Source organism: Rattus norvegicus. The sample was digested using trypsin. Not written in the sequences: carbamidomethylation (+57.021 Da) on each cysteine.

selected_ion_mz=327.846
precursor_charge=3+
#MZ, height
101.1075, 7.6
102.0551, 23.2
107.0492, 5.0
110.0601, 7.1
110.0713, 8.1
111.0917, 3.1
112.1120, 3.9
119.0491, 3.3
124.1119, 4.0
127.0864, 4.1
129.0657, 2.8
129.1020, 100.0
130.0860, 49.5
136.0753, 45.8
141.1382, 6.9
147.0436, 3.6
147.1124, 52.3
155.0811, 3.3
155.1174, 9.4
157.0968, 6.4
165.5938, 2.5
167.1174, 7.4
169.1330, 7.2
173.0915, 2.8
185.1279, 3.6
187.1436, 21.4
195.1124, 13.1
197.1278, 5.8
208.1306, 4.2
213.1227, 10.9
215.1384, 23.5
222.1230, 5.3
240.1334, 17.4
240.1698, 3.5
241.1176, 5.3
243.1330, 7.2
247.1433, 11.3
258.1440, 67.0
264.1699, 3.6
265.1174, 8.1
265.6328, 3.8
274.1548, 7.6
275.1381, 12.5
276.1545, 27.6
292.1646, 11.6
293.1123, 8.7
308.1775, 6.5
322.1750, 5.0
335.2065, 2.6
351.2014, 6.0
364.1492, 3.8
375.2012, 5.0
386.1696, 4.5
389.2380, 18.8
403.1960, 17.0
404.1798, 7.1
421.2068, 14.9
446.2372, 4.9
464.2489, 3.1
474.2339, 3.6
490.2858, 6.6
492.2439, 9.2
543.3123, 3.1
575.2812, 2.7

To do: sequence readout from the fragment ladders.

Neutral precursor mass: 980.516 Da, from m/z 327.846 at charge 3+.

y series from the C-terminal end, starting value H2O + H+ (19.018):
y1 147.1124: +128.0946 = K
y2 276.1545: +129.0421 = E
y3 389.2380: +113.0835 = L/I
y4 490.2858: +101.0478 = T
From the last y ion up to MH+: 491.24 = a gap (residues unknown)

b ladder (N-terminus first), start = proton (1.007):
b2 292.1646: +291.1573 = a gap (could be K + Y, in either order)
b3 421.2068: +129.0422 = E
b4 492.2439: +71.0371 = A

These steps get as far as <gap 291.1573>EATLEK, leaving the gaps open. L stands for leucine or isoleucine, which have the same mass.

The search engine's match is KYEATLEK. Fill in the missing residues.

Gap 291.1573 -> KY (291.158)
The whole peptide comes to 980.518 Da, against 980.516 measured.

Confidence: 0.99
Peak assignments: a1 101.1075; imm E 102.0551; y1-H2O 129.1020; y1-NH3 130.0860; imm Y 136.0753; y1 147.1124; internal AT-H2O 155.0811; internal AT 173.0915; internal TL-CO 187.1436; internal TL-H2O 197.1278; internal TL 215.1384; internal LE 243.1330; y2-H2O 258.1440; a2 264.1699; internal YE-CO 265.1174; b2-H2O 274.1548; b2-NH3 275.1381; y2 276.1545; b2 292.1646; internal YE 293.1123; internal YEA 364.1492; y3 389.2380; b3-H2O 403.1960; b3-NH3 404.1798; b3 421.2068; a4 464.2489; b4-H2O 474.2339; y4 490.2858; b4 492.2439; y5-H2O 543.3123; b5-H2O 575.2812